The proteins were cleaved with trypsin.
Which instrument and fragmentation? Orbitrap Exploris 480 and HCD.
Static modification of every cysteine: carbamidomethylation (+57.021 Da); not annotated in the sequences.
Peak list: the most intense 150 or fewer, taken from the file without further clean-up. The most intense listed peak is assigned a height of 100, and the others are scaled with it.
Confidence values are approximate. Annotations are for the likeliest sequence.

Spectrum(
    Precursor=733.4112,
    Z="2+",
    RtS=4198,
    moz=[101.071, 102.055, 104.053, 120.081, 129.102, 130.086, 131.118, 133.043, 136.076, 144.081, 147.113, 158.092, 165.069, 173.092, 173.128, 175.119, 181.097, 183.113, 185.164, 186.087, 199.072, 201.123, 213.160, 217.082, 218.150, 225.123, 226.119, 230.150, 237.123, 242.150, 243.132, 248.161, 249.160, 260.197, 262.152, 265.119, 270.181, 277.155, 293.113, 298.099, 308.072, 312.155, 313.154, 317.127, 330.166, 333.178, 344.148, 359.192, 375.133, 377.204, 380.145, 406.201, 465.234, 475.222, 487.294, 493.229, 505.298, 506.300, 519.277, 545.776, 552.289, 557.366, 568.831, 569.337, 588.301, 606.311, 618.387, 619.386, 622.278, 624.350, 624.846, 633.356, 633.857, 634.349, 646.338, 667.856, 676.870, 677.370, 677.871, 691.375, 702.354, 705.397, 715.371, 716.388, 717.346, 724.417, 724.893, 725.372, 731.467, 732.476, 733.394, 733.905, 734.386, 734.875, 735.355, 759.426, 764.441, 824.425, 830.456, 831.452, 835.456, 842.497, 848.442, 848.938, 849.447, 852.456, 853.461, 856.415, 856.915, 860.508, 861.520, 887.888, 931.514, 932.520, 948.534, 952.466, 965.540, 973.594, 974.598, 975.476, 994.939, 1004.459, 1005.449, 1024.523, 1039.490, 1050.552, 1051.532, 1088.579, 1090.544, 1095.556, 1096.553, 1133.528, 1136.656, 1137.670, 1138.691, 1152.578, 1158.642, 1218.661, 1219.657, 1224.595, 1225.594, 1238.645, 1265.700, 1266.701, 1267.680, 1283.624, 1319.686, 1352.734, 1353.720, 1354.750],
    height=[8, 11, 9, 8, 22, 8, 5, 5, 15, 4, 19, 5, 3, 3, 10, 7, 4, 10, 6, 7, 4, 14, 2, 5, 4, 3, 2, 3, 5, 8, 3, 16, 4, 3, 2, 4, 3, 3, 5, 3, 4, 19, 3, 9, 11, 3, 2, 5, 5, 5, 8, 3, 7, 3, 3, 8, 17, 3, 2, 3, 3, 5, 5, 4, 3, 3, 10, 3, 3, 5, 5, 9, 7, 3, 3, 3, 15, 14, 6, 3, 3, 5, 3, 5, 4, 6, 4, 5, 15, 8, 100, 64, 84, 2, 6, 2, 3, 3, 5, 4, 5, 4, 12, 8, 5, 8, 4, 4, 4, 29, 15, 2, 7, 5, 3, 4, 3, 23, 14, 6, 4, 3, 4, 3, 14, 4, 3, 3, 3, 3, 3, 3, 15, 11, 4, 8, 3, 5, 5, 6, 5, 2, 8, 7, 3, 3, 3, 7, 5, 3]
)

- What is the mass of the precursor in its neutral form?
  Using (m/z − 1.00728) × 2, the mass is 1464.808 Da.

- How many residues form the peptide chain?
  12 residues long.

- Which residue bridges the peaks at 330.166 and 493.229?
  The residue mass of tyrosine (Y) is 163.063, which matches the gap of 163.063.

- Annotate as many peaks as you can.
  860.51 is y7+, 973.59 is y8+, 129.10 is y1-H2O+, 147.11 is y1+, 312.16 is b3-H2O+, 505.30 is y4+, 248.16 is y2+, 731.47 is y6+, 676.87 is y11++, 136.08 is imm(Y), 1136.66 is y9+, 677.37 is y11++ 13C, 974.60 is y8+ 13C, 201.12 is b2+, 848.44 is b7+, 330.17 is b3+, 1137.67 is y9+ 13C, 102.06 is imm(E), 173.13 is a2+, 618.39 is y5+, 183.11 is b2-H2O+, 633.36 is y10++, 130.09 is y1-NH3+, 1265.70 is y10+, 493.23 is b4+, 732.48 is y6+ 13C, 380.15 is int. SEY, 1352.73 is y11+, 465.23 is a4+, 1266.70 is y10+ 13C, 633.86 is y10++ 13C, 735.36 is b6+, 677.87 is y11++ 13C2, 624.85 is y10-NH3++, 624.35 is y10-H2O++, 568.83 is y9++, 359.19 is y3-H2O+, 293.11 is int. EY, 377.20 is y3+, 217.08 is int. SE, 1218.66 is b10+, 1219.66 is b10+ 13C, 849.45 is b7+ 13C, 724.89 is precursor-NH3++, 569.34 is y9++ 13C, 265.12 is int. EY-CO, 249.16 is int. YL-CO, 199.07 is int. SE-H2O, 717.35 is b6-H2O+, 842.50 is y7-H2O+, 506.30 is y4+ 13C, 243.13 is int. LE, 277.16 is int. YL, 225.12 is int. LE-H2O, 588.30 is b5-H2O+, 606.31 is b5+, 230.15 is y2-H2O+, 475.22 is b4-H2O+, 619.39 is y5+ 13C

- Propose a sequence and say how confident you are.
  LSEYLELIKETK (prob. 99%)
Probable second peptide in the scan: M(ox)CNLTAIDVVDAK, 2+, precursor 733.36. Ions: 218.15 is y2+, 308.07 is b2+, 333.18 is y3+, 646.34 is y6+, 759.43 is y7+, 931.51 is y9+, 1133.53 is b10+, 1158.64 is y11+